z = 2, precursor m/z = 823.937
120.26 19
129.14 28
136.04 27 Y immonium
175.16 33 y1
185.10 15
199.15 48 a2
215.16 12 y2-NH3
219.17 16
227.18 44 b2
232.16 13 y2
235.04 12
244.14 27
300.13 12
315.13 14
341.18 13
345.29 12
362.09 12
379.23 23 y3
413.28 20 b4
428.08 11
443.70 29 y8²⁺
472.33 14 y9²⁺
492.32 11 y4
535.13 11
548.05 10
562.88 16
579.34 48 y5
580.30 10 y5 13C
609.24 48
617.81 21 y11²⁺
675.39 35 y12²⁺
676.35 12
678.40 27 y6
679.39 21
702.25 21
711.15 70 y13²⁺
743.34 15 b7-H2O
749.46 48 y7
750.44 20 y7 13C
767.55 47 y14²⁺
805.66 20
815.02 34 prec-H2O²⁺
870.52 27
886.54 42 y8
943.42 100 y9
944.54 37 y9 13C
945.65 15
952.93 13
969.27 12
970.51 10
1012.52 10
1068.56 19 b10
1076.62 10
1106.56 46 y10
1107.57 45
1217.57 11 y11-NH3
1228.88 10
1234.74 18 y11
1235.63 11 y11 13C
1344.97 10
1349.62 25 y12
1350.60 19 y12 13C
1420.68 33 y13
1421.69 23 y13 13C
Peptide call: ILADQYGHAVSLFGR 0.99
Molecular formula: C75H115N21O21
Theoretical neutral mass: 1645.8576 Da
Explained intensity: 67%
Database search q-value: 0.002
Source protein: acetyl-CoA carboxylase (LOC108715603, A0A1L8HZX3)
Residues: 465-479
Species: Xenopus laevis
Measured neutral mass: 1645.859 Da
Peptide ends: one end was not made by the enzyme

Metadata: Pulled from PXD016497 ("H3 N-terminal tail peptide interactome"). The specimen is from Xenopus laevis. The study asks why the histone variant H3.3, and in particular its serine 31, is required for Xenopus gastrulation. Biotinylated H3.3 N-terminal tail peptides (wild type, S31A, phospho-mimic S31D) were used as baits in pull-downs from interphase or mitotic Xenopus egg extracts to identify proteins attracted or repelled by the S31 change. Recorded for this sample: material: egg extract; extract: biotinylated H3.3 N-terminal tail peptide pull-down, streptavidin beads. The digestion used trypsin. The instrument in this experiment was Orbitrap Fusion; ions were fragmented by HCD. The fragment scans are low resolution (about ±0.5 m/z).